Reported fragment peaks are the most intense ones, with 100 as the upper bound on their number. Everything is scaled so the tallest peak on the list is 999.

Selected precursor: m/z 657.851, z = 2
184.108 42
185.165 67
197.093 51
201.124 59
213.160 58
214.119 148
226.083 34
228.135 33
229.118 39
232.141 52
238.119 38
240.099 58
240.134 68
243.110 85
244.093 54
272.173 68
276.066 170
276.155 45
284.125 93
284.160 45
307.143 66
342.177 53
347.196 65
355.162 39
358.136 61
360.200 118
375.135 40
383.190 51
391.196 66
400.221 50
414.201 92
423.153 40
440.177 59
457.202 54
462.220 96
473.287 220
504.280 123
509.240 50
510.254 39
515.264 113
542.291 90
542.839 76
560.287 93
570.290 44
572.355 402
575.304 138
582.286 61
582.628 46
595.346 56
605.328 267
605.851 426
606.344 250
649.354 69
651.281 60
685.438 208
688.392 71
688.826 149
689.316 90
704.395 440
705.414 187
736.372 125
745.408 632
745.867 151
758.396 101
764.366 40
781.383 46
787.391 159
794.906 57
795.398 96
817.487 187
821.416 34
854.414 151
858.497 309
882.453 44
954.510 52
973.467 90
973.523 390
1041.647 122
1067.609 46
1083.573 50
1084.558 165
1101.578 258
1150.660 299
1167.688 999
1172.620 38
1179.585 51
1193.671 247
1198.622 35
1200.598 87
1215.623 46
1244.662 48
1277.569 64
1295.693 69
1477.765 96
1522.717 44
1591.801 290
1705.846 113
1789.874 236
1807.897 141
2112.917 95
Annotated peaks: 276.155 y2 +EK; 347.196 y3 +A; 462.220 y4 +D; 575.304 y5 +L; 688.392 y6 +L; 745.408 y7 +G; 858.497 y8 +L; 973.523 y9 +D; 1101.578 y10 +Q; 1215.623 y11 +N; 214.119 b2 +VN; 342.177 b3 +Q; 457.202 b4 +D; 570.290 b5 +L; 1083.573 y10-H2O; 1084.558 y10-NH3; 542.291 y10-H2O^2; 197.093 b2-NH3; 440.177 b4-NH3; 358.136 internal NQD; 414.201 internal QDLG
Candidates:
1. VNQDLGLLDAEK, firm
Theoretical neutral mass: 1313.6827 Da
Bonds covered: 10 of 11
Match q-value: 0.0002
Protein: Fumarate hydratase class II (fumC, A0A7H8UHD7)
Stretches of unproven order: E11-K12

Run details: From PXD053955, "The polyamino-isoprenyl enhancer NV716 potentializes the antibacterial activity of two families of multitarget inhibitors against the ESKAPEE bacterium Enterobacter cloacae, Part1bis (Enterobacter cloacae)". Sample source (organism): Enterobacter cloacae. Sample details: strain: ATCC 23355; material: cell lysate; extract: streptavidin enrichment of click-labelled proteins. The protease here was trypsin. The spectra were recorded on Q Exactive Plus. Processing: isotope clusters collapsed and converted to charge 1; other peaks left as measured.